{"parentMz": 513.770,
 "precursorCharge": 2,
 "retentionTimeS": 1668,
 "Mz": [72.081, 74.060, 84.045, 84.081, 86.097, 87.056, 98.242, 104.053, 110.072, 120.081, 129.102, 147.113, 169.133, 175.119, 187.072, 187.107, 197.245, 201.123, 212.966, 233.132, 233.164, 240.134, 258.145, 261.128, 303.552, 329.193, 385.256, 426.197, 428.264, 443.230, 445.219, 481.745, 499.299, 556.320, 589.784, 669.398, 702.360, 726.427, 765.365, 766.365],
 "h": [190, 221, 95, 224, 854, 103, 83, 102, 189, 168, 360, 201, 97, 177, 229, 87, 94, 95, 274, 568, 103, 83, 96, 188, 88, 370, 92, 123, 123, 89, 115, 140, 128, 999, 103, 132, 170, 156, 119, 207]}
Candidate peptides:
  GENGLGAVPGR [secure, 99%]
Molecular formula: C42H71N15O15
Theoretical neutral mass: 1025.5254 Da
Explained intensity: 43%
Bond coverage: 7 of 10
Protein: Putative hydroxypyruvate isomerase (HYI, E1BAZ4)
Location: 72-82
Peak identities:
* 556.320 = y6
* 86.097 = Imm-L/I
* 329.193 = y3
* 187.072 = b2
* 72.081 = Imm-V
* 175.119 = y1
* 726.427 = y8
* 499.299 = y5
* 428.264 = y4
* 87.056 = Imm-N
* 84.045 = Imm-E-H2O

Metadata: The sample was obtained from Bos taurus. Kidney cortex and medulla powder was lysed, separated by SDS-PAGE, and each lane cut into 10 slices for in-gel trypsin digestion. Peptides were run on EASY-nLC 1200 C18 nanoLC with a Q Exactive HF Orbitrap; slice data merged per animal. Sample conditions: strain: German Holstein; material: kidney cortex and medulla; medium: total mixed ration, 15% crude protein. Proteins were subjected to digestion with trypsin. Acquired on Q Exactive HF.